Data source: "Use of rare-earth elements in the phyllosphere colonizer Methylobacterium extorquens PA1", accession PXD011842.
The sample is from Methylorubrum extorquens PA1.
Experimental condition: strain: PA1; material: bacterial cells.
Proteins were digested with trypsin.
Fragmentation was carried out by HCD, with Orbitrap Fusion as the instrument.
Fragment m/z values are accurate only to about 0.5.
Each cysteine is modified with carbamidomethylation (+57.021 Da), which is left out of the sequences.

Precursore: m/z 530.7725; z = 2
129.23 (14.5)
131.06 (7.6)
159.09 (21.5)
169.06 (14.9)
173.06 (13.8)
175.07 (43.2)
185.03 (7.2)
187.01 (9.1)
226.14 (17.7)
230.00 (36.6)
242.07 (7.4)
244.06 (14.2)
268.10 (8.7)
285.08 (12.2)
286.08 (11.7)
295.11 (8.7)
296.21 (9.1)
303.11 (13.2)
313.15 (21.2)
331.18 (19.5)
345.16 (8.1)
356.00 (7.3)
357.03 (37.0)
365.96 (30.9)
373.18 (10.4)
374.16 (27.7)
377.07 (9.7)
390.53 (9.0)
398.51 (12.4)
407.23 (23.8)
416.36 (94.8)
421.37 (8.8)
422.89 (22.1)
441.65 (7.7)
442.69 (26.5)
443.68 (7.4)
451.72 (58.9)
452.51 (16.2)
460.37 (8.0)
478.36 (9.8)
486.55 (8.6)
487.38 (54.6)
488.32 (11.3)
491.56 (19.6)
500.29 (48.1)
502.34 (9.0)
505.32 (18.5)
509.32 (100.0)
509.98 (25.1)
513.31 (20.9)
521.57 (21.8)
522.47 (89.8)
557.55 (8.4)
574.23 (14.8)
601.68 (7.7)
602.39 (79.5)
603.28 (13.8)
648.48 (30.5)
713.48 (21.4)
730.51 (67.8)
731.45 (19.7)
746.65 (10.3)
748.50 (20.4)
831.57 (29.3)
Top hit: [Carbamyl]-DATQDLAKR
Estimated confidence: probable, 90%
Mods: carbamylation on the N-terminus
Elemental formula: C42H73N15O17
Precursor error: -0.4 ppm
Share of listed intensity explained: 44%
Source protein: ATP synthase epsilon chain (atpC, A0A1S1P610)
Position in protein: 106-114
Precursor neutral mass: 1059.530 Da
Residues whose order the peaks leave open: A7-K8
Ion assignments: 175.07: y1, 374.16: y3, 487.38: y4, 602.39: y5, 730.51: y6, 365.96: y6^2, 831.57: y7, 416.36: y7^2, 451.72: y8^2, 159.09: b1, 230.00: b2, 331.18: b3, 574.23: b5, 313.15: b3-H2O, 131.06: a1, 303.11: a3 or y2, 488.32: y4 isotope, 603.28: y5 isotope, 731.45: y6 isotope